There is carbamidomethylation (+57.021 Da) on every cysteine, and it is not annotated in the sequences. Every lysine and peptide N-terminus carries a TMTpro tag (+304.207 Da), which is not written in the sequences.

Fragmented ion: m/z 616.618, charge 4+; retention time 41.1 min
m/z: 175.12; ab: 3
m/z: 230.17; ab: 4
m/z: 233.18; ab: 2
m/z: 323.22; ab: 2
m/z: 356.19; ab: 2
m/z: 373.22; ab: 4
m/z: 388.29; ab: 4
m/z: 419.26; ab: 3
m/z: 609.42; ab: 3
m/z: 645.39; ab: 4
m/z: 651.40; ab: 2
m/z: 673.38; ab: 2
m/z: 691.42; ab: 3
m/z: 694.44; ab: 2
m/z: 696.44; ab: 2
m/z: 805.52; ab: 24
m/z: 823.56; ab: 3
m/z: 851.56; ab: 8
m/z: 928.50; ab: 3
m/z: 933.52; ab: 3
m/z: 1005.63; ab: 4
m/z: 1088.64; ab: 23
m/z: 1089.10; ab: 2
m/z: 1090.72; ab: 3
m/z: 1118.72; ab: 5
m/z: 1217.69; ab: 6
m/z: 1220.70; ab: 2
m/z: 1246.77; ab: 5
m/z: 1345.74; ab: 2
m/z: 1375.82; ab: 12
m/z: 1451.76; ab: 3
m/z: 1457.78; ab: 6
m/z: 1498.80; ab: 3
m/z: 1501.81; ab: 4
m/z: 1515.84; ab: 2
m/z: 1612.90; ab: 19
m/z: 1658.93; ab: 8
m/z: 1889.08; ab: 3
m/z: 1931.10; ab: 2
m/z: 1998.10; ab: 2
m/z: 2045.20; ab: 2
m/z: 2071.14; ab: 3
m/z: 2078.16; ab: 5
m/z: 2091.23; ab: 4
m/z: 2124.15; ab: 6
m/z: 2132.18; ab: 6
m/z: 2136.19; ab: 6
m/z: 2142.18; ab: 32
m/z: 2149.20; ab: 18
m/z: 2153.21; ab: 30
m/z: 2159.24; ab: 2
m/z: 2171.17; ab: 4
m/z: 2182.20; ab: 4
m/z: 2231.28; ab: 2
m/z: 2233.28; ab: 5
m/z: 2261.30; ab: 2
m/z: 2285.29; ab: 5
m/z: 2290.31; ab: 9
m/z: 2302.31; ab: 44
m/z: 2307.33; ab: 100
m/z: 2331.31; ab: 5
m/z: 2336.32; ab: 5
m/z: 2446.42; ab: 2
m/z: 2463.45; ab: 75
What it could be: {"NKPGIQEPADKPTR": "99%"}
Formula: C90[13C]21H186N24[15N]6O31 | Theoretical neutral mass: 2462.4427 Da | Explained intensity: 39% | Bond coverage: 10 of 13
Assignments: y1 +R 175.12; y3 +PT 373.22; y4 +K 805.52; y7 +PAD 1088.64; y8 +E 1217.69; y9 +Q 1345.74; y9(2+) 673.38; y11 +GI 1515.84; y12 +P 1612.90; y13 +K 2045.20; b1 +N 419.26; b2 +K 851.56; b4 +PG 1005.63; b5 +I 1118.72; b6 +Q 1246.77; b7 +E 1375.82; b10 +PAD 1658.93; b11 +K 2091.23; y3-NH3 356.19; a2 823.56; a5 1090.72; parent 2463.45; int(DKP) 645.39

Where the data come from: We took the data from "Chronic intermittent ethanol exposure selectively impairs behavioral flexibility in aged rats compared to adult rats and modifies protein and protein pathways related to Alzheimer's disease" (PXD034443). Source organism: Rattus norvegicus. Experimental condition: material: hippocampus; time: young adult (8 weeks old at start); tmt mix: ethanol gavage and water gavage rats; fraction: 9. The proteins were cleaved with trypsin. The measurements were made on Q Exactive HF.